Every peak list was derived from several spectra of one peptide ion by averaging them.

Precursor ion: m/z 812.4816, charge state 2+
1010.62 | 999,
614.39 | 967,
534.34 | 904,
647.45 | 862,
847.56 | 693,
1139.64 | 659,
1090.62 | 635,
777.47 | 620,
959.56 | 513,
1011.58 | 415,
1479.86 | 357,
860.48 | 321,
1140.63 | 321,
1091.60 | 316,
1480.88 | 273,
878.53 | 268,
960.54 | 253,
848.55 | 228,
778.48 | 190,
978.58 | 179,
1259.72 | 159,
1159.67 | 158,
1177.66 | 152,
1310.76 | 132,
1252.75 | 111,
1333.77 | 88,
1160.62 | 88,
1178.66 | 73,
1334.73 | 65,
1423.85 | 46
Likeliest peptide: (+144.10)-GLGLEYTVISVGK(+144.10)
Reliability: very strong, 99%
PTMs: an iTRAQ 4-plex tag on the N-terminus and an iTRAQ 4-plex tag on K13; Source protein: ATP synthase gamma chain 1, chloroplastic (ATPC1, Q01908); Organism: Arabidopsis thaliana
Assignments: y4 at 534.34, b5 at 614.39, y5 at 647.45, b6 at 777.47, b6 13C at 778.48, y7 at 847.56, y7 13C at 848.55, b7-H2O at 860.48, b7 at 878.53, b8-H2O at 959.56, b8-H2O 13C at 960.54, y8 at 1010.62, y8 13C at 1011.58, b9 at 1090.62, b9 13C at 1091.60, y9 at 1139.64, y9 13C at 1140.63, b10-H2O at 1159.67, b10-H2O 13C at 1160.62, b10 at 1177.66, b10 13C at 1178.66, y10 at 1252.75, b11-NH3 at 1259.72, b12 at 1333.77, b12 13C at 1334.73

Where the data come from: The biological material was derived from Arabidopsis thaliana. Fragmentation used: CID. Fragment m/z values are accurate only to about 0.5.